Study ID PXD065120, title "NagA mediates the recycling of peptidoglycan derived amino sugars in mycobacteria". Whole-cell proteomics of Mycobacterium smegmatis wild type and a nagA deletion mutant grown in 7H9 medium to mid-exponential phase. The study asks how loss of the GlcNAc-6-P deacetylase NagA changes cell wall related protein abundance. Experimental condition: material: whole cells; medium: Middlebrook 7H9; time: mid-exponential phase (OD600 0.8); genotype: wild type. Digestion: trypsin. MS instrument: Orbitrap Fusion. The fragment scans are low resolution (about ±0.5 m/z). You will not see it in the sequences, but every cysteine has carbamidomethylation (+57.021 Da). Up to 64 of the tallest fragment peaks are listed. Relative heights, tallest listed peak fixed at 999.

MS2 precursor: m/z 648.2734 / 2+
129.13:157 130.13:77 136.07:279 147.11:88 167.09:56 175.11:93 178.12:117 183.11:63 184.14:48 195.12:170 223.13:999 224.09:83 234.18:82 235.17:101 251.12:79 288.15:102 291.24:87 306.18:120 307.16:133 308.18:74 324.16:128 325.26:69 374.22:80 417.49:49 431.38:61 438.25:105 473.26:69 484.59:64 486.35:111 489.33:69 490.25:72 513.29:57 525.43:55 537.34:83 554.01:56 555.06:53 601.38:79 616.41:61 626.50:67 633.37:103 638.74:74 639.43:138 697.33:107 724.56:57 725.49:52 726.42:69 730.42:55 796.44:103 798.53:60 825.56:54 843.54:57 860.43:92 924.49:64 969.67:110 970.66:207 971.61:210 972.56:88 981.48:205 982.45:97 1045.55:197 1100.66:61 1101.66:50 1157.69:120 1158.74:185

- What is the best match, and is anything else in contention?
  #1 SYGGAYCVM(ox)GSK	99%

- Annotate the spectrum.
  129.13: y1-H2O+
136.07: immonium Y
147.11: y1+
223.13: a2+
234.18: y2+
251.12: b2+
291.24: y3+
438.25: y4+
537.34: y5+
639.43: precursor-H2O++
697.33: y6+
860.43: y7+
1045.55: y10+

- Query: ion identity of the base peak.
  The peak at m/z 223.13 is a2+: the first 2 residues (SY), charge 1+, minus CO.

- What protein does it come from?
  Propionyl-CoA carboxylase beta chain (MSMEG_1813, A0QTE7), residues 425 to 436.